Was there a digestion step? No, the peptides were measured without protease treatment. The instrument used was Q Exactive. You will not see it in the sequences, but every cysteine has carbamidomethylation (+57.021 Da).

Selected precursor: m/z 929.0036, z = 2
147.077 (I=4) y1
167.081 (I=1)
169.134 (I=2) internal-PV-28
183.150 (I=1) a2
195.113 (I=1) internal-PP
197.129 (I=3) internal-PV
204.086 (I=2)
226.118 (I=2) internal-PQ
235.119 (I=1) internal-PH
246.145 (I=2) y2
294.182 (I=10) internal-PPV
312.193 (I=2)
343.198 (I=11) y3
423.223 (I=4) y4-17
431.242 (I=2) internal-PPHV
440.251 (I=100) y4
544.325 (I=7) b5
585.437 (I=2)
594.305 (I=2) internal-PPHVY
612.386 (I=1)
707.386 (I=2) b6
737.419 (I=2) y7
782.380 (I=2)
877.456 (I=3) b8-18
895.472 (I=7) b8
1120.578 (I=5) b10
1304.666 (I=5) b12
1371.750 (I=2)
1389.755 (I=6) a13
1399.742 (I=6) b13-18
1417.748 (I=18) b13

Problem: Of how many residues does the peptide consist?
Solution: Length: 17 residues.

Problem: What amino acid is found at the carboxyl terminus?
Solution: Glutamine [Q].

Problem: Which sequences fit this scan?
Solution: LPPHVYSTPQPSLPPVQ
Confidence in the match: 0.99

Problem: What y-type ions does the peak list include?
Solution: y1, y2, y3, y4 and y7.

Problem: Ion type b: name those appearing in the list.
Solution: b5, b6, b8, b10, b12 and b13.

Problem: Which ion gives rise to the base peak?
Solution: The peak at m/z 440.251 is y4: the last 4 residues (PPVQ), charge 1+.

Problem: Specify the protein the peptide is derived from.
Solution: Protein PRRC1 (Prrc1, Q3UPH1, Mus musculus), residues 49 to 65.